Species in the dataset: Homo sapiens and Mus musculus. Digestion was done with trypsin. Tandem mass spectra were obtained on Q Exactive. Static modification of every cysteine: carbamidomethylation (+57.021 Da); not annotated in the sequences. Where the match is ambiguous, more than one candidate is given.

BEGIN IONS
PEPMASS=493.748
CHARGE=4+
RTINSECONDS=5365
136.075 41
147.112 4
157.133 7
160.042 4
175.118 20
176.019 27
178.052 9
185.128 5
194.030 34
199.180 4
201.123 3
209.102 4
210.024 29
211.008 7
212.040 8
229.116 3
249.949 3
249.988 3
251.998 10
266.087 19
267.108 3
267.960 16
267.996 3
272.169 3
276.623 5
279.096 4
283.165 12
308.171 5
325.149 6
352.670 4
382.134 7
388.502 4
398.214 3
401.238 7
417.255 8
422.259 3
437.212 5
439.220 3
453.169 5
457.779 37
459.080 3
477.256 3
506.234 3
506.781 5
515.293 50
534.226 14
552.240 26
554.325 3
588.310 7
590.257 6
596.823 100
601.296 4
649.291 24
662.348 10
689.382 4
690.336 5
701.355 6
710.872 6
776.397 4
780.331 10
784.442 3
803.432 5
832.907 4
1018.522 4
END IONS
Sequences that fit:
1. VAHEDPMYDIIRDNKR | 99%
Monoisotopic mass: 1970.9632 Da; Matched intensity: 62%; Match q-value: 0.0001; Protein: Retinitis pigmentosa 9 protein (RP9, Q8TA86); Protein positions: 135-150; Taxon: Homo sapiens; Order not fixed by the main ion series: V1-A2, I11-D13, N14-K15
Assignments: y1 175.118; y3 417.255; y6^2 401.238; y7^2 457.779; y8^2 515.293; y9^2 596.823; y9^3 398.214; y10^2 662.348; y11^2 710.872; y13^2 832.907; y14^3 601.296; b3 308.171; b4 437.212; b5 552.240; b5^2 276.623; b6 649.291; b6^2 325.149; b7 780.331; y6-17 784.442; y8-17^2 506.781; y9-17^2 588.310; b5-18 534.226; internal-DI-28 201.123; internal-AH 209.102; internal-DI 229.116; internal-HE 267.108; internal-YD 279.096; internal-HED 382.134; internal-AHED 453.169; imm Y 136.075